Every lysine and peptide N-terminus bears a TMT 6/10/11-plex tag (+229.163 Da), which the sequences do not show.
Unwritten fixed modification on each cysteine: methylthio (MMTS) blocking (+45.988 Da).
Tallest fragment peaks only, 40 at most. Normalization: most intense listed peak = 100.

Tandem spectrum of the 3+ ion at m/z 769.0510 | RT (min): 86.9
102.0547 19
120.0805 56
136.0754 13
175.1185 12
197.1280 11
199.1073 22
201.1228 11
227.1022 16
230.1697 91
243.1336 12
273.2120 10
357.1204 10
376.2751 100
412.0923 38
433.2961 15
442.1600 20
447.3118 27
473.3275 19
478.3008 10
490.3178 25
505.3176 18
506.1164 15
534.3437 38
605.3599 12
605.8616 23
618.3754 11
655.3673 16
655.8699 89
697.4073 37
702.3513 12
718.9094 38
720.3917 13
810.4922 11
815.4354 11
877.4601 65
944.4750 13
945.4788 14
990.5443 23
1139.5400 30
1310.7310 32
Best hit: FQSVADLCLY[+79.9663]LYSAK [confident]
PTMs: phosphorylation on Y10
Calculated monoisotopic mass: 2304.1341 Da
Error: -1.3 ppm
Share of listed intensity explained: 48%
Bond coverage: 8 of 14
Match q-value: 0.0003
Protein's organism: Mus musculus
Marked peaks: imm(F) (120.0805); imm(Y) (136.0754); cleaved tag (230.1697); y1 (376.2751); y2 (447.3118); internal-CLY[+79.9663] (506.1164); y3 (534.3437); y4 (697.4073); y5 (810.4922); b6 (877.4601); b7 (990.5443); b8 (1139.5400)

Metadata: The biological material was derived from Mus musculus. Recorded for this sample: strain: C57BL/6J; material: quadriceps muscle; extract: TiO2 phosphopeptide enrichment (acetyl-lysine flow-through); sex: female; mixed groups: young, aged, aged + Corylin, pooled reference. The digest was prepared with trypsin. The experiment used Orbitrap Fusion Lumos as its mass spectrometer.